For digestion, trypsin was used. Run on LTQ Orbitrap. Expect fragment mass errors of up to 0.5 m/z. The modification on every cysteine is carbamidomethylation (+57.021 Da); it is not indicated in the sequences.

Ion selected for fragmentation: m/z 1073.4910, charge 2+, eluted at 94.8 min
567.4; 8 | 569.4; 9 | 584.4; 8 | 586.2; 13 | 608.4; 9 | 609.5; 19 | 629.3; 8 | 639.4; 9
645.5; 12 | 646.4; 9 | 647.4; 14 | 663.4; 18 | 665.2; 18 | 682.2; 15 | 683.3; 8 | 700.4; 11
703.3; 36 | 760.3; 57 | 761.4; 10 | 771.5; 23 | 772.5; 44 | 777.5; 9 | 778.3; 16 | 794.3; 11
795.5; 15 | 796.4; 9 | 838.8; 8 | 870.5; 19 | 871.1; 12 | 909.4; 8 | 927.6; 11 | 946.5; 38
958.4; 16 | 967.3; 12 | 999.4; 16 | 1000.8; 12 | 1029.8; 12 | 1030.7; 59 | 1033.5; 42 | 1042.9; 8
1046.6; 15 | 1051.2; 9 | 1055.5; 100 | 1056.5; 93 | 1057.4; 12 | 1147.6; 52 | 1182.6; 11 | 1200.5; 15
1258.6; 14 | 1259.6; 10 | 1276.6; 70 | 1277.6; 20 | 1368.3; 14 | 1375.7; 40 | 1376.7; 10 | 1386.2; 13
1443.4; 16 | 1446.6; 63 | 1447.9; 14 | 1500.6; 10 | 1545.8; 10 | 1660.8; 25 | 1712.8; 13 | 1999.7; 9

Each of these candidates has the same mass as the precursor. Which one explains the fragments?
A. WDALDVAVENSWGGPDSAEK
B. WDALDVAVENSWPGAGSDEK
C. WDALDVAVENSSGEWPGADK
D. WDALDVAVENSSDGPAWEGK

A, i.e. WDALDVAVENSWGGPDSAEK.

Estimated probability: 0.99
Explained peaks:
mz,ion
629.3,y6-NH3
682.2,b6-H2O
683.3,b6-H2O isotope
700.4,b6
703.3,y7
760.3,y8
761.4,y8 isotope
771.5,b7
870.5,b8
946.5,y9
999.4,b9
1033.5,y10
1147.6,y11
1182.6,b11-H2O
1200.5,b11
1258.6,y12-H2O
1259.6,y12-H2O isotope
1276.6,y12
1277.6,y12 isotope
1375.7,y13
1376.7,y13 isotope
1446.6,y14
1500.6,b14
1545.8,y15
1660.8,y16
1712.8,b16